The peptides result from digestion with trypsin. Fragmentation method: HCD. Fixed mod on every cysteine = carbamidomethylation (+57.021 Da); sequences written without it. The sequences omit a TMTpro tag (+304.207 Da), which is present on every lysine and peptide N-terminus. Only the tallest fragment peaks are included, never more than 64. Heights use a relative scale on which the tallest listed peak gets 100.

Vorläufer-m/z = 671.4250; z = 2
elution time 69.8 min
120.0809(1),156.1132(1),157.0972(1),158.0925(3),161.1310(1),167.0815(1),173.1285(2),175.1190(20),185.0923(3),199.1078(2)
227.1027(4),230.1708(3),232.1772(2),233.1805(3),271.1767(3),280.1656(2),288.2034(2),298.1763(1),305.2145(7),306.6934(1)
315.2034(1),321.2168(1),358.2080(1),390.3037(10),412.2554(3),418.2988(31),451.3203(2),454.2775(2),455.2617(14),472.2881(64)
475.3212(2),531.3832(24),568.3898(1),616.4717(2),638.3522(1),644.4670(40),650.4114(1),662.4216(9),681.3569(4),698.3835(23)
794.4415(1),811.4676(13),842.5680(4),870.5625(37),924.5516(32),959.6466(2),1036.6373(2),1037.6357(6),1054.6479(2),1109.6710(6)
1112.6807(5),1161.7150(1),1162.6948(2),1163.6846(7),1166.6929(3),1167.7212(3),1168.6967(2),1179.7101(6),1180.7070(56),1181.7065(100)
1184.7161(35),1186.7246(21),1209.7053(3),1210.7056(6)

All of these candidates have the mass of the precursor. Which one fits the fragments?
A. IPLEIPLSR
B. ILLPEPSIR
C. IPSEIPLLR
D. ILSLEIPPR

B = ILLPEPSIR.

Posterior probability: 0.99
Peak annotations: 157.0972 -> int PS-CO, 158.0925 -> y1-NH3, 167.0815 -> int PS-H2O, 175.1190 -> y1, 185.0923 -> int PS, 199.1078 -> int PE-CO, 227.1027 -> int PE, 271.1767 -> y2-NH3, 280.1656 -> int PSI-H2O, 288.2034 -> y2, 298.1763 -> int PSI, 305.2145 -> cleaved tag, 358.2080 -> y3-NH3, 390.3037 -> a1, 418.2988 -> b1, 454.2775 -> y4-H2O, 455.2617 -> y4-NH3, 472.2881 -> y4, 531.3832 -> b2, 616.4717 -> a3, 644.4670 -> b3, 662.4216 -> precursor-H2O^2, 681.3569 -> y6-NH3, 698.3835 -> y6, 794.4415 -> y7-NH3, 811.4676 -> y7, 842.5680 -> a5, 870.5625 -> b5, 924.5516 -> y8, 1036.6373 -> b7-H2O, 1054.6479 -> b7, 1167.7212 -> b8